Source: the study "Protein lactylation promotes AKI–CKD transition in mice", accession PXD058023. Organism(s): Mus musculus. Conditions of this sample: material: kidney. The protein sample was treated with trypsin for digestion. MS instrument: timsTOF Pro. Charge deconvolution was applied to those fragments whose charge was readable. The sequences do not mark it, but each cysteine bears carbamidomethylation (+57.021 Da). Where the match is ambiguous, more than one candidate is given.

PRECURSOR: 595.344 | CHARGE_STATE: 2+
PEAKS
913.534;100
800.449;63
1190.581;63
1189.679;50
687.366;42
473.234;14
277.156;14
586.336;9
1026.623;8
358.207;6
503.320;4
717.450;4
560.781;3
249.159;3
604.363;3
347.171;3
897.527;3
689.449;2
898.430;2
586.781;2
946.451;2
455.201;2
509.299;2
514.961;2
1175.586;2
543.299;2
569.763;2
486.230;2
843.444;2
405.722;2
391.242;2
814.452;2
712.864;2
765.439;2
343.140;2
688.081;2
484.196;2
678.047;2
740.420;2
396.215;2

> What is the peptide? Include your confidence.
YLILK(hib)DPNK, probability 0.90

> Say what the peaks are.
249.159 = a2, 277.156 = b2, 358.207 = y3, 473.234 = y4, 503.320 = b4, 586.336 = prec-H2O++, 687.366 = y5, 717.450 = b5, 800.449 = y6, 913.534 = y7, 1026.623 = y8, 1189.679 = prec

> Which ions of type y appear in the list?
y3, y4, y5, y6, y7 and y8.

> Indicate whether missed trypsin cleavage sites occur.
There are none.